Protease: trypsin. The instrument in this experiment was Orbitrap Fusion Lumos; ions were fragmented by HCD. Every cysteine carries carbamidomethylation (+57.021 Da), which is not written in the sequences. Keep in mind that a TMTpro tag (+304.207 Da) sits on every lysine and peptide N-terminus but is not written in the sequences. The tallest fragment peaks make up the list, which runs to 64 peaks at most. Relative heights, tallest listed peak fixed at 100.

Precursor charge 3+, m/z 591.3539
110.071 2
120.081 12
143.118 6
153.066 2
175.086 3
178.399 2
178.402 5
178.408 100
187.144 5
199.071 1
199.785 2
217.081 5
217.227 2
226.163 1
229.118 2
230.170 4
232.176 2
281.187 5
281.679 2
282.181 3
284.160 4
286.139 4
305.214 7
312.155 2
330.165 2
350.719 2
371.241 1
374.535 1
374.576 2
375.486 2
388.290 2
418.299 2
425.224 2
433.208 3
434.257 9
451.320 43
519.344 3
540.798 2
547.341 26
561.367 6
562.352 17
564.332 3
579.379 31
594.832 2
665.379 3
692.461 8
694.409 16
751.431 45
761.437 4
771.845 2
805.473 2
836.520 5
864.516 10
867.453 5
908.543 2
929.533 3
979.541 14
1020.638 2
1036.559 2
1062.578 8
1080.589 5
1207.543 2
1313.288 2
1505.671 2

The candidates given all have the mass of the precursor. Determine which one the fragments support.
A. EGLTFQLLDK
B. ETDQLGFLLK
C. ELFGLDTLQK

Candidate C, ELFGLDTLQK.

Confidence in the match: very high, 99%
Fragment ions:
immonium F: 120.08
int. DT-H2O: 199.07
int. DT: 217.08
y1^2: 226.16
int. LD: 229.12
y2-NH3^2: 281.68
int. GLD: 286.14
cleaved tag: 305.21
int. LDT-H2O: 312.16
int. LDT: 330.17
int. FGLD: 433.21
b1: 434.26
y1: 451.32
a2: 519.34
b2: 547.34
y2-H2O: 561.37
y2-NH3: 562.35
y2: 579.38
y3: 692.46
b3: 694.41
b4: 751.43
a5: 836.52
b5: 864.52
y5: 908.54
b6: 979.54
b7-H2O: 1062.58
b7: 1080.59